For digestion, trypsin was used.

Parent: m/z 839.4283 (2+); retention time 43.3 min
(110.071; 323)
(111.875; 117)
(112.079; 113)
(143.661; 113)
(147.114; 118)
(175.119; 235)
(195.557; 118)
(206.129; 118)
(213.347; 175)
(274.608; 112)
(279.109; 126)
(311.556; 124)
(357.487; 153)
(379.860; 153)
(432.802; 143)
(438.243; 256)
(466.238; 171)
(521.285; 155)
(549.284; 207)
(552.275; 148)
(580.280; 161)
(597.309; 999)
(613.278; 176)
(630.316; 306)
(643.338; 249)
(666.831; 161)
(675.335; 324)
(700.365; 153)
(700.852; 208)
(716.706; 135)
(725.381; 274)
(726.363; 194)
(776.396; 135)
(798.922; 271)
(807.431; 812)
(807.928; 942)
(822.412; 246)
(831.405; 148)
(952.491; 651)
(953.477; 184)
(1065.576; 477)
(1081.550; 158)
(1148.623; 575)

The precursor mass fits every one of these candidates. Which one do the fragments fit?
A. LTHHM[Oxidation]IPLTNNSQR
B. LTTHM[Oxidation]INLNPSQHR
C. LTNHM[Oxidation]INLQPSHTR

Selected: C, LTNHM[Oxidation]INLQPSHTR. Matched b and y fragment ions: 1 for A, 1 for B and 11 for C.

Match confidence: very high
Peak assignments:
imm. H	110.071
y1	175.119
a4	438.243
b4	466.238
y5-NH3	580.280
y5	597.309
b5	613.278
y11-CH4SO^2	643.338
y11-NH3^2	666.831
y11^2	675.335
y6	725.381
b6	726.363
p-CH4SO^2	807.431
p-CH4SO^2 iso1	807.928
y8	952.491
b8	953.477
y9	1065.576
b9	1081.550